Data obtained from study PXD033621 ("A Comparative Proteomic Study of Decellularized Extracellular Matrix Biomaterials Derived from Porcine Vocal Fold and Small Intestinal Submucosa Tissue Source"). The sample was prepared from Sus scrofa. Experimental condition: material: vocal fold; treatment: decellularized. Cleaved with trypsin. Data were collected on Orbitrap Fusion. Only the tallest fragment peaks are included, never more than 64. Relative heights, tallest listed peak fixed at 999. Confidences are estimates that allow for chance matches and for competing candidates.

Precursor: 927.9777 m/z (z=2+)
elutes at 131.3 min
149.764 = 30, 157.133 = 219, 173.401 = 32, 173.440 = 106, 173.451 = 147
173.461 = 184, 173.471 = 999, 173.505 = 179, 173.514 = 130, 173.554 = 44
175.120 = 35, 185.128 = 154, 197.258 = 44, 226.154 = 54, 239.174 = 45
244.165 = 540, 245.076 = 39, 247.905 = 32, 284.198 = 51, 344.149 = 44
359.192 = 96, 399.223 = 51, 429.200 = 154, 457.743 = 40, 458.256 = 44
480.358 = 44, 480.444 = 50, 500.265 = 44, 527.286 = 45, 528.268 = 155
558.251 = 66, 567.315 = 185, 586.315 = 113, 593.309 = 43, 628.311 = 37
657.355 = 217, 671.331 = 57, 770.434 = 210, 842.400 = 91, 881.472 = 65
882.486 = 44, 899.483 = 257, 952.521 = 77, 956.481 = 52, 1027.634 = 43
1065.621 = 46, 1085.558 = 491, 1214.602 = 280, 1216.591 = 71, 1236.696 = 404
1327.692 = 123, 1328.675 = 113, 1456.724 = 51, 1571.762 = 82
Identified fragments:
| m/z | ion |
|---|---|
| 244.165 | y2+ |
| 359.192 | y3+ |
| 458.256 | y4+ |
| 586.315 | y5+ |
| 657.355 | y6+ |
| 770.434 | y7+ |
| 899.483 | y8+ |
| 1085.558 | y9+ |
| 1214.602 | y10+ |
| 1327.692 | y11+ |
| 1456.724 | y12+ |
| 1571.762 | y13+ |
| 185.128 | b2+ |
| 284.198 | b3+ |
| 399.223 | b4+ |
| 528.268 | b5+ |
| 956.481 | b8+ |
| 226.154 | y2-H2O+ |
| 881.472 | y8-H2O+ |
| 157.133 | a2+ |
| 245.076 | int DE |
| 558.251 | int ELEW |
Top candidate: ALVDELEWEIAQVDPK [0.99]
Modified residues: none
Formula: C84H131N19O28
Error: -0.1 ppm
Backbone bonds with an ion: 13 of 15
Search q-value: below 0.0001
Organism: Sus scrofa